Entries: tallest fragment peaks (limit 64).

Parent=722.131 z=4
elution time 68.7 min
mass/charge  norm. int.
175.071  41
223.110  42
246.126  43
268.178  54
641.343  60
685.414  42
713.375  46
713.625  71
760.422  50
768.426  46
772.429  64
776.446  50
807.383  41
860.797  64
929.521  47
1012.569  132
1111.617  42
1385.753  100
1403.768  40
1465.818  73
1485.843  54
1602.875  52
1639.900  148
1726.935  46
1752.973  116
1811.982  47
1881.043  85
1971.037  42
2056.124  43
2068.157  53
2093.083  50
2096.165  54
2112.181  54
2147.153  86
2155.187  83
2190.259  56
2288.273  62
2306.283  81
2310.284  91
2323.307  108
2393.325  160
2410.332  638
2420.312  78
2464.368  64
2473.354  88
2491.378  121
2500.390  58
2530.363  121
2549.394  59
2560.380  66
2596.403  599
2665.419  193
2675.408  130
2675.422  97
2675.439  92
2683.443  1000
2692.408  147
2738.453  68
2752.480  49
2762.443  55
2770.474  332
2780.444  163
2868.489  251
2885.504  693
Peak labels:
y(14): 1639.90
y(15): 1752.97
y(16): 1881.04
y(18): 2096.17
y(20): 2323.31
y(21): 2410.33
y(22): 2596.40
y(23): 2683.44
y(24): 2770.47
y(24)(2+): 1385.75
b(18): 2093.08
b(22): 2530.36
b(24): 2780.44
y(20)-NH3: 2306.28
y(21)-NH3: 2393.33
y(23)-H2O: 2665.42
y(24)-H2O: 2752.48
b(23)-H2O: 2675.42
b(24)-H2O: 2762.44
a(2): 175.07
precursor: 2885.50
Assignment: DSSWSARKSQLVYQSRRGPLVKYSS (confidence 0.99)
Chemical formula: C126H201N39O39; Monoisotopic mass: 2884.4944 Da; Observed mass: 2884.495 Da; Order taken from the database: A6-R7, K8-S9, V12-G18, P19-K22, Y23-S24

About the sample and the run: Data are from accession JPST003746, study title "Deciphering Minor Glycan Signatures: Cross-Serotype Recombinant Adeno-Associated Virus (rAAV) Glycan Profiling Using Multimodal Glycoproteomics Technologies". Recorded for this sample: organism: adeno-associated virus (recombinant vector); strain: AAV serotype 5; material: purified recombinant AAV vector preparation. Digestion was done with Asp-N. MS instrument: timsTOF fleX MALDI-2.